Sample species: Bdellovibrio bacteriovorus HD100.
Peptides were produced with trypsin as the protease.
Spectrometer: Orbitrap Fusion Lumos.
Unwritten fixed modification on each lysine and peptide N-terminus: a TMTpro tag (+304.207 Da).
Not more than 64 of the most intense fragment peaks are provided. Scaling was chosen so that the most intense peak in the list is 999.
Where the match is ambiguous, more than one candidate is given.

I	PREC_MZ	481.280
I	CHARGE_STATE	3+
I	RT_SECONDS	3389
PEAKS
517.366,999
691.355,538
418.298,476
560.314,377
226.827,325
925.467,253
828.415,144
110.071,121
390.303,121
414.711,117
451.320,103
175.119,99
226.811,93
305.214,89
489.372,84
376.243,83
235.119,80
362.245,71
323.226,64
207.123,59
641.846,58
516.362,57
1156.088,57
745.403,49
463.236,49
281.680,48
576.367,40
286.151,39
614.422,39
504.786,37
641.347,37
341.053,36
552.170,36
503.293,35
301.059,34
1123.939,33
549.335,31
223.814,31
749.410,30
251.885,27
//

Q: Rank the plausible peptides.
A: LVPHMGSLQR
Estimated probability: 99%
Other contenders: none

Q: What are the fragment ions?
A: 110.071 -> immonium H, 175.119 -> y1, 207.123 -> int PH-28, 235.119 -> int PH, 286.151 -> y2-17, 305.214 -> tag ion, 376.243 -> b4^2, 390.303 -> a1, 414.711 -> y7^2, 418.298 -> b1, 463.236 -> y8^2, 489.372 -> a2, 503.293 -> y4, 504.786 -> b7-18^2, 517.366 -> b2, 560.314 -> y5, 614.422 -> b3, 691.355 -> y6, 828.415 -> y7, 925.467 -> y8